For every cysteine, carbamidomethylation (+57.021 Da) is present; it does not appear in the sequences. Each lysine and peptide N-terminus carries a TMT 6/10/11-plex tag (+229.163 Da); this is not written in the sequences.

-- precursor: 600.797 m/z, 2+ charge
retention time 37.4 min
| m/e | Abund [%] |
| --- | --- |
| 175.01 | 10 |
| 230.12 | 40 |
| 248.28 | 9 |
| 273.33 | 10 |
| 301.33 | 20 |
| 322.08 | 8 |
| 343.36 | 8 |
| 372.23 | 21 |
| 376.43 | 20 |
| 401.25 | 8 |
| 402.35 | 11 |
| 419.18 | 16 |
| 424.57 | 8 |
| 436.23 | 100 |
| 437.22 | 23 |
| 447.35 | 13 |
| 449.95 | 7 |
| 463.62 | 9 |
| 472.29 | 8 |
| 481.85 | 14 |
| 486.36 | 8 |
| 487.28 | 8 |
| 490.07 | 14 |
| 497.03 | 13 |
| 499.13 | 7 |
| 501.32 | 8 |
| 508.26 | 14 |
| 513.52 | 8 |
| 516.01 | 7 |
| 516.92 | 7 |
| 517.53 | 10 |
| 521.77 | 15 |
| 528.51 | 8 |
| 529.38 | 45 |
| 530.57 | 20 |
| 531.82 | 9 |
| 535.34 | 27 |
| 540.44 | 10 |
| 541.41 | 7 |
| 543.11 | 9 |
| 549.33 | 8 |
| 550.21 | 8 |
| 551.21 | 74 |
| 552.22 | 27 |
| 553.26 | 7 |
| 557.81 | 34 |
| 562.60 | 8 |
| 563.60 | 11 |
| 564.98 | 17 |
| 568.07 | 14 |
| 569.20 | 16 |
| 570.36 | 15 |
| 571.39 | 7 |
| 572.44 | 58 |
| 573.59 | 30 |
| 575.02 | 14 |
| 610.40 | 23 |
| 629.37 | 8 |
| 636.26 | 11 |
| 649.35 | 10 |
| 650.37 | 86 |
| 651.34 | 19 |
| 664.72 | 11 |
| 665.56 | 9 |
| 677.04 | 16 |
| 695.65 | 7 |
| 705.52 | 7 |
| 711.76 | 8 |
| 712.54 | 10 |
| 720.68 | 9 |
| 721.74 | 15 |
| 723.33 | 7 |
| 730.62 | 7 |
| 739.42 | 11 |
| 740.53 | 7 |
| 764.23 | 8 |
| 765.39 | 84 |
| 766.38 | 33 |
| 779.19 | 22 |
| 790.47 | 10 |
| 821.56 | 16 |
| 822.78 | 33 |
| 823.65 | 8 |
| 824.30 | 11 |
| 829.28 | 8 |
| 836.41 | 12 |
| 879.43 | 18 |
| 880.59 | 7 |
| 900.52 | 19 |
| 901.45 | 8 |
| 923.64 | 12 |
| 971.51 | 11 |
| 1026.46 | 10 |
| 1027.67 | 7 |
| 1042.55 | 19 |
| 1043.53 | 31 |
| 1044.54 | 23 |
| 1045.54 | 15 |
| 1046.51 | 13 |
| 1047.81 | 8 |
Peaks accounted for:
175.01 y1 +R
322.08 y2 +F
436.23 y3 +N
551.21 y4 +D
829.28 y6 +YD
900.52 y7 +A
301.33 b1 +A
372.23 b2 +A
535.34 b3 +Y
650.37 b4 +D
765.39 b5 +D
879.43 b6 +N
1026.46 b7 +F
273.33 a1
437.22 y3 iso1
552.22 y4 iso1
651.34 b4 iso1
766.38 b5 iso1
880.59 b6 iso1
901.45 y7 iso1
Sequence: AAYDDNFR (0.99)
PTMs: only the fixed ones; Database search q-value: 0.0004; Species: Pelagomonas calceolata; Precursor neutral mass: 1199.579 Da; Order not shown by the fragments: none

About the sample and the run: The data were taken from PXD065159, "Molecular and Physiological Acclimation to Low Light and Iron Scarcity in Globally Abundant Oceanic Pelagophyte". Organism(s): Pelagomonas calceolata. Experimental condition: strain: CCMP1756; material: cells; medium: Aquil synthetic seawater; mixed conditions: iron replete, deplete and resupply at high and low light, day and night, plus pooled reference; fraction: 9. Proteins were proteolysed with trypsin. The peptide ions were fragmented by CID; the mass spectrometer was LTQ Orbitrap Velos. MS2 resolution: low (0.5 m/z tolerance).